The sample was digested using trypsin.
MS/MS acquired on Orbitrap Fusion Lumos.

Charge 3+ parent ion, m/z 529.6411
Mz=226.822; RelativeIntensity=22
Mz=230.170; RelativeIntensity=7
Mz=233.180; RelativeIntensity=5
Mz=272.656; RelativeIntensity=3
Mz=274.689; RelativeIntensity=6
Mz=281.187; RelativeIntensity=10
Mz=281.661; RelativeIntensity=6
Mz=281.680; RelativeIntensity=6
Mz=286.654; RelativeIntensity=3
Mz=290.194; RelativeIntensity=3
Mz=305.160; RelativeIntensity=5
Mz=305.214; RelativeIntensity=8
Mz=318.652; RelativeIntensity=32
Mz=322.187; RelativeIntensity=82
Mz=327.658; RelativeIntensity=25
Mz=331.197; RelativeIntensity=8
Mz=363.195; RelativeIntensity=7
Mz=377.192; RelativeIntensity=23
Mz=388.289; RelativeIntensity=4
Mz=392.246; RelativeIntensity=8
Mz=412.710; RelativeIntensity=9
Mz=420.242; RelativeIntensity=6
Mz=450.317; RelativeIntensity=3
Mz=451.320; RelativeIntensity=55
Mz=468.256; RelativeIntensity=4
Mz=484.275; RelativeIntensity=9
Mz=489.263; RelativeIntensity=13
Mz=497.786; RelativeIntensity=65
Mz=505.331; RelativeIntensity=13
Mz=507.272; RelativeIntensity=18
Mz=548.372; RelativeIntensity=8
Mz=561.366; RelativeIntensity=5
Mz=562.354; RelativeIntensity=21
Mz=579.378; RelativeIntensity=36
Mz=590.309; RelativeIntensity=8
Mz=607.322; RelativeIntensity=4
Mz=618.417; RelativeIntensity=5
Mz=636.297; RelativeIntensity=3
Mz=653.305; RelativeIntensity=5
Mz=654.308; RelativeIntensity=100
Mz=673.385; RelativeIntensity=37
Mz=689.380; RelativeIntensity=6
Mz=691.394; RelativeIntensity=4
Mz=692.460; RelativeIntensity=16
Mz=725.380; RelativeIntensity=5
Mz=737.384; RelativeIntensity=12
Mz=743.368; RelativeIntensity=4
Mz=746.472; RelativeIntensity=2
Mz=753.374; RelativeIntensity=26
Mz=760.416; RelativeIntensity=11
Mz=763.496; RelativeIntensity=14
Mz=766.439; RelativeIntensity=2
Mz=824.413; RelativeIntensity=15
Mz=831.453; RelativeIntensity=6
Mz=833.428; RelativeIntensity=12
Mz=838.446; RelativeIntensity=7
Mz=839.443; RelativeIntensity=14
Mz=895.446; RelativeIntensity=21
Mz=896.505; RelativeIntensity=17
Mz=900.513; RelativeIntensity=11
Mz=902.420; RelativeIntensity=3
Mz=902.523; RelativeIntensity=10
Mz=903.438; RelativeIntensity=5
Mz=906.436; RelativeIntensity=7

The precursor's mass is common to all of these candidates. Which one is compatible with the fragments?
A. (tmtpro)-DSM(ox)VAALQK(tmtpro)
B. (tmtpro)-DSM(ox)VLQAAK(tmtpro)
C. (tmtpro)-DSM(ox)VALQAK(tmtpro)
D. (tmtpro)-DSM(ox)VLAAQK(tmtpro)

A, that is, (tmtpro)-DSM(ox)VAALQK(tmtpro).

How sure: very high
Peak identities: 281.68 -> y2-17^2; 290.19 -> y2^2; 305.21 -> cleaved tag; 392.25 -> a1; 420.24 -> b1; 451.32 -> y1; 489.26 -> b2-18; 507.27 -> b2; 561.37 -> y2-18; 562.35 -> y2-17; 579.38 -> y2; 590.31 -> b3-64; 636.30 -> b3-18; 654.31 -> b3; 689.38 -> b4-64; 692.46 -> y3; 725.38 -> a4; 746.47 -> y4-17; 753.37 -> b4; 760.42 -> b5-64; 763.50 -> y4; 824.41 -> b5; 831.45 -> b6-64; 895.45 -> b6